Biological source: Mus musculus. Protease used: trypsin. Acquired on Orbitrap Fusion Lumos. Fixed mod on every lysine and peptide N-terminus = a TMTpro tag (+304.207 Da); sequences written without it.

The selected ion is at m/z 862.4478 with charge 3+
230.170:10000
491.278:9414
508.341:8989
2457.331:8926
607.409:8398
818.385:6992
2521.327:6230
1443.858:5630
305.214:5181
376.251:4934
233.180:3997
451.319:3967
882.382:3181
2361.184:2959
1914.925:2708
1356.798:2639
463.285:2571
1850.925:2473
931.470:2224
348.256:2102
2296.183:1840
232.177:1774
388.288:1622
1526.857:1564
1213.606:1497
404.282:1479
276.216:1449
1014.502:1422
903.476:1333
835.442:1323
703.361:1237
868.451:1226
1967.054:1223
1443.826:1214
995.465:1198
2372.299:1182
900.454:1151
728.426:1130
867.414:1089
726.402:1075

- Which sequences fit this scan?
  ADM[Oxidation]EDLM[Oxidation]SSKDDVGK (prob. 0.99)

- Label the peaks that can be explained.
  305.214 [tag ion] | 348.256 [a1] | 376.251 [b1] | 451.319 [y1] | 463.285 [a2] | 491.278 [b2] | 508.341 [y2] | 607.409 [y3] | 703.361 [b4-CH4SO] | 818.385 [b5-CH4SO] | 882.382 [b5] | 931.470 [b6-CH4SO] | 995.465 [b6] | 1356.798 [y7] | 1443.826 [y8] | 1526.857 [y9-CH4SO] | 1914.925 [b12-CH4SO]

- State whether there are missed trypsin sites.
  The peptide has 1, after K10.

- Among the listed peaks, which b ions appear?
  b1, b2, b5 and b6.

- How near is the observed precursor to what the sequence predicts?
  +1.3 ppm, based on a calculated m/z of 862.4467.